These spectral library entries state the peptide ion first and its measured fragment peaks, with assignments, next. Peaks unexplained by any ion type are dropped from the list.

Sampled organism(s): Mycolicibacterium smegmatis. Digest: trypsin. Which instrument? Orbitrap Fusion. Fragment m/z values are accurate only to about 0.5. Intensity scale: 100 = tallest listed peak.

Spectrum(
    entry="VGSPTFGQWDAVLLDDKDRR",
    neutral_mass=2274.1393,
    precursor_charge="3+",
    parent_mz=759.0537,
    mz_array=[120.22, 129.17, 157.08, 175.12, 244.14, 287.90, 331.21, 414.26, 516.01, 574.37, 601.06, 678.12, 751.70, 815.56, 844.19, 917.72, 968.35, 973.36, 1016.76, 1088.93],
    intensity_array=[16.4, 27.1, 33.6, 35.1, 16.8, 13.5, 34.5, 13.6, 19.1, 13.5, 53.6, 24.7, 33.4, 21.2, 100.0, 93.7, 80.7, 23.0, 29.9, 29.6],
    annotation=["immonium F", "a2", "b2", "y1", "b3", "y4^2+", "y2", "a5", "y8^2+", "y4", "y10^2+", "y17^3+", "y12^2+", "y13^2+", "y14^2+", "y15^2+ or y7", "y16^2+", "b18^2+", "y17^2+", "y19^2+"]
)
Probability: 99%

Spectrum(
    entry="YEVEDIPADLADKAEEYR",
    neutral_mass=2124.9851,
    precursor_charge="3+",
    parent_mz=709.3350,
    mz_array=[136.12, 147.21, 265.09, 293.07, 338.17, 547.85, 605.57, 667.34, 689.52, 746.33, 795.35, 868.38, 910.44, 917.74, 981.48, 982.41, 1094.66, 1095.66, 1377.69],
    intensity_array=[88.3, 10.4, 57.9, 46.0, 20.5, 9.7, 6.4, 6.1, 100.0, 17.5, 15.9, 6.0, 11.6, 6.4, 24.3, 10.8, 11.4, 9.8, 16.7],
    annotation=["immonium Y", "b2^2+", "a2", "b2", "y2", "y9^2+", "y10^2+", "y5", "y12^2+", "y13^2+", "y6", "y15^2+", "y7", "y16^2+", "y8", "y8 M+1", "y9", "y9 M+1", "y12"]
)
Probability: 99%

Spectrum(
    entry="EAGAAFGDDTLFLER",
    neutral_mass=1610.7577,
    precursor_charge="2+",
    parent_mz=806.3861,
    mz_array=[120.21, 173.15, 175.10, 183.14, 240.10, 258.18, 311.13, 382.23, 564.35, 778.45, 779.45, 893.48, 1008.64, 1065.55, 1066.55, 1212.61, 1213.60, 1283.64],
    intensity_array=[19.8, 33.6, 39.0, 39.5, 15.4, 30.0, 58.0, 25.3, 20.1, 44.8, 15.3, 40.3, 14.9, 100.0, 30.0, 80.1, 41.7, 46.2],
    annotation=["immonium F", "a2", "y1", "b2-H2O", "b3-H2O", "b3", "b4-H2O", "b5-H2O", "y4", "y6", "y6 M+1", "y7", "y8", "y9", "y9 M+1", "y10", "y10 M+1", "y11"]
)
Probability: 99%

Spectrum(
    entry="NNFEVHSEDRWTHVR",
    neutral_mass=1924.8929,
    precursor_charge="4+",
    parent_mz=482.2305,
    mz_array=[120.18, 158.99, 175.09, 201.18, 212.11, 229.14, 274.18, 411.16, 427.97, 441.71, 485.25, 512.05, 517.69, 550.05, 593.54, 661.99, 711.55, 776.09, 854.67],
    intensity_array=[8.1, 4.9, 17.0, 12.0, 3.7, 6.2, 6.7, 8.7, 9.6, 86.5, 12.7, 39.7, 13.0, 16.3, 100.0, 43.1, 25.3, 13.6, 3.9],
    annotation=["immonium F", "immonium W", "y1", "a2", "b2-NH3", "b2", "y2", "y3", "y6^2+", "y10^3+", "y7^2+", "y4", "y12^3+", "y8^2+", "y9^2+", "y10^2+", "y11^2+", "y12^2+", "y6"]
)
Probability: 99%